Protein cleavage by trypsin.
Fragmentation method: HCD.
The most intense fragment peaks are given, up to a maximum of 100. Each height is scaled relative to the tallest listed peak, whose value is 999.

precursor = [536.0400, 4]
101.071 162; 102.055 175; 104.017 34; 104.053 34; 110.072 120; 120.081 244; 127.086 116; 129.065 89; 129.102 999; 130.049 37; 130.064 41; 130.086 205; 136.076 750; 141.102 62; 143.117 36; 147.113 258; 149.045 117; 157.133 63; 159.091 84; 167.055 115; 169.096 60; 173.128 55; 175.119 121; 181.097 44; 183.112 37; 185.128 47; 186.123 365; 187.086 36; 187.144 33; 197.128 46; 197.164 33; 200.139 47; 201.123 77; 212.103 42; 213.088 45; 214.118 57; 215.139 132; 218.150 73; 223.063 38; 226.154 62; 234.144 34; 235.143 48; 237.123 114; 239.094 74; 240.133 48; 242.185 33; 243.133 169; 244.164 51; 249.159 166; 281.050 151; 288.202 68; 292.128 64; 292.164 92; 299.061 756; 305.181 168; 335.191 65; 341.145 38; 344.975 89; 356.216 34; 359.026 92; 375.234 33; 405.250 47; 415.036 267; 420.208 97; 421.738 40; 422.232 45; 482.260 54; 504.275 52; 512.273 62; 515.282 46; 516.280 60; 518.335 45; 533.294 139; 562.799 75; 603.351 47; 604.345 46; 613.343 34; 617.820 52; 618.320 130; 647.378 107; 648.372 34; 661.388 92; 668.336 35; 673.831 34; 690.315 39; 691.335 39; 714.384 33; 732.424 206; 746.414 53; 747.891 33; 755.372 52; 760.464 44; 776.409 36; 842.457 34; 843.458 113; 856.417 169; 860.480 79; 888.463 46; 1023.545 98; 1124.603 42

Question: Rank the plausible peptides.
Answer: LYKLELEQTYQAKLDSAK
Posterior probability: 0.90
Next best: none

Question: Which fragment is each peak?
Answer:
101.071  imm Q
102.055  imm E
129.102  y1-18
130.086  y1-17
136.076  imm Y
147.113  y1
200.139  y2-18
201.123  y2-17
218.150  y2
249.159  a2
305.181  y3
356.216  int(LEL)
405.250  b3
420.208  y4
421.738  y8-18^2+
422.232  y8-17^2+
512.273  y9^2+
515.282  y5-18
518.335  b4
533.294  y5
562.799  y10^2+
617.820  y11-18^2+
618.320  y11-17^2+
647.378  b5
661.388  y6
714.384  precursor^3+
732.424  y7
747.891  y13^2+
760.464  b6
843.458  y8-17
860.480  y8
1023.545  y9
1124.603  y10

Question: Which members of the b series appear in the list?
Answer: b3, b4, b5 and b6.

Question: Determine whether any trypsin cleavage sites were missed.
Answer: Missed cleavages: 2; C-terminal to K3 and K13.

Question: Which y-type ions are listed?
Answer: y1, y2, y3, y4, y5, y6, y7, y8, y9, y10 and y13.